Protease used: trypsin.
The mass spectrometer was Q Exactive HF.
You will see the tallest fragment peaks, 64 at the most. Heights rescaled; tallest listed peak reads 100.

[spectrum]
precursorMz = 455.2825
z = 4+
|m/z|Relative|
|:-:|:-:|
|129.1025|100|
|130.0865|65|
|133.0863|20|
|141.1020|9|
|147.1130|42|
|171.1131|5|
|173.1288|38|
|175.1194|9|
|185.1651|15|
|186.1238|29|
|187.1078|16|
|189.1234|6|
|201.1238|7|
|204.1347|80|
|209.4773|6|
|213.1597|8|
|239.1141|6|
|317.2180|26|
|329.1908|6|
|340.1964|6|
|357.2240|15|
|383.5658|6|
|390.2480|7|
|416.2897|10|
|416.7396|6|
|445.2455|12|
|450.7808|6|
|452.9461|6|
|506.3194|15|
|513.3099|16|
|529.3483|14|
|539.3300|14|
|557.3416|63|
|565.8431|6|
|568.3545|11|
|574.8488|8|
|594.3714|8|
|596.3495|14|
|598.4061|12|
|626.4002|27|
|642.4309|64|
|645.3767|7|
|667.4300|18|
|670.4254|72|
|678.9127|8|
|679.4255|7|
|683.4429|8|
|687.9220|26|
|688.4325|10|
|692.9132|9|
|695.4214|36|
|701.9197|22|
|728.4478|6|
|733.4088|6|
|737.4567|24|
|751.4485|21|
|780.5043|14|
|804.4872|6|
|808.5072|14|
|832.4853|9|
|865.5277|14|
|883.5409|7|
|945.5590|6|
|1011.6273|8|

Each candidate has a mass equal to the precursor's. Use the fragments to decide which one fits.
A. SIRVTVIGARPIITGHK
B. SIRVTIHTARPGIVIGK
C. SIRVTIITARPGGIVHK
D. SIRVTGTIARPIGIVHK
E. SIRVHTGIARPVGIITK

Result: B, SIRVTIHTARPGIVIGK.

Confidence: 99%
Matched peaks: y1-H2O at 129.1025, y1-NH3 at 130.0865, y1 at 147.1130, int. GI at 171.1131, a2 at 173.1288, int. IV-CO at 185.1651, y2-H2O at 186.1238, y2-NH3 at 187.1078, b2 at 201.1238, y2 at 204.1347, int. IV at 213.1597, int. HT at 239.1141, y3 at 317.2180, int. TAR at 329.1908, b3-NH3 at 340.1964, b3 at 357.2240, y11³⁺ at 383.5658, y4 at 416.2897, p-H2O⁴⁺ at 450.7808, y10²⁺ at 506.3194, a5 at 529.3483, b5-H2O at 539.3300, b5 at 557.3416, y11-H2O²⁺ at 565.8431, y11²⁺ at 574.8488, a6 at 642.4309, b12²⁺ at 645.3767, b6 at 670.4254, y7 at 683.4429, b13-H2O²⁺ at 692.9132, b13²⁺ at 701.9197, b14²⁺ at 751.4485, y10 at 1011.6273